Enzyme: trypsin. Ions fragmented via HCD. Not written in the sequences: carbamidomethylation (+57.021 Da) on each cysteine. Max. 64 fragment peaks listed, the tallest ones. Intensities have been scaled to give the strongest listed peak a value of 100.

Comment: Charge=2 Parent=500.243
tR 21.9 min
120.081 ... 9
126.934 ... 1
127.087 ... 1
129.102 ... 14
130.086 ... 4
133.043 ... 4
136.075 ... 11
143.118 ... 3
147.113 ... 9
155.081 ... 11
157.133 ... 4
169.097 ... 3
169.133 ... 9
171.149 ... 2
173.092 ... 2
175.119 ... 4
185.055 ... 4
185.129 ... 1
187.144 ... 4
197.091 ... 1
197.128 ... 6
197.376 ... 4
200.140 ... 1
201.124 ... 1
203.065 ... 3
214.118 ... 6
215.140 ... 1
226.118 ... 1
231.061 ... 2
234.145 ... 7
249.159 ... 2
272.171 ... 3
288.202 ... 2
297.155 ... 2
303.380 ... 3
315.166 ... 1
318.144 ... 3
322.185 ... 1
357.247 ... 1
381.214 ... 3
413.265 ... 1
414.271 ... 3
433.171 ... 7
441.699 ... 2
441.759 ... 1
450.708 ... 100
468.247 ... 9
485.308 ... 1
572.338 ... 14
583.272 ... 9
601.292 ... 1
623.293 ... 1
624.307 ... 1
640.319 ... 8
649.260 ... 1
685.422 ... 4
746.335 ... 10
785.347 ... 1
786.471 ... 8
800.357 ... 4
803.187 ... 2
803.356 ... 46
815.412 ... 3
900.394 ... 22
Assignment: VPGYDSFSK (secure, 99%)
Modifications: none | Chemical formula: C46H66N10O15 | Cleavages seen: 8 of 8 | Measured neutral mass: 998.471 Da | Residues whose order the peaks leave open: none
Marked peaks: 147.11: y(1), 234.15: y(2), 381.21: y(3), 468.25: y(4), 583.27: y(5), 746.34: y(6), 803.36: y(7), 450.71: y(8)²⁺, 197.13: b(2), 129.10: y(1)-H2O, 130.09: y(1)-NH3, 785.35: y(7)-H2O, 441.70: y(8)-H2O²⁺, 169.13: a(2), 127.09: internal PG-CO, 155.08: internal PG, 185.06: internal DS-H2O, 203.07: internal DS, 318.14: internal PGY, 433.17: internal PGYD, 120.08: immonium F, 136.08: immonium Y